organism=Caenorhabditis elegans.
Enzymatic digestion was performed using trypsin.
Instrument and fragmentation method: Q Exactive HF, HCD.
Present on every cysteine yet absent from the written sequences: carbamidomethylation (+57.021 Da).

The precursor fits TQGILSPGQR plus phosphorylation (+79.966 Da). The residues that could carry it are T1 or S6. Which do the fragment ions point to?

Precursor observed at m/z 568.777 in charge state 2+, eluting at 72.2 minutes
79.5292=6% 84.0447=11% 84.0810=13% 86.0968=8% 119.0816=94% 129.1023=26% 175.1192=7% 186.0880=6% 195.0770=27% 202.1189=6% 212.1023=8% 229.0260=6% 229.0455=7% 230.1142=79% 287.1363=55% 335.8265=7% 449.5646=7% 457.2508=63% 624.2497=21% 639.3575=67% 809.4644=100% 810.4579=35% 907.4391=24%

Checked against b2 at 230.1142, b3 at 287.1363 and y8 at 907.4391: S6 fits, no fit for T1. The site of modification is S6; the peptide is TQGILS(ph)PGQR.

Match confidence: 99%
Peak identities: 809.4644 y8-H3PO4, 230.1142 b2, 639.3575 y6-H3PO4, 457.2508 y4, 287.1363 b3, 907.4391 y8, 624.2497 y5, 84.0447 Imm-Q-NH3, 212.1023 b2-H2O, 86.0968 Imm-L/I, 175.1192 y1, 186.0880 int(QG), 202.1189 a2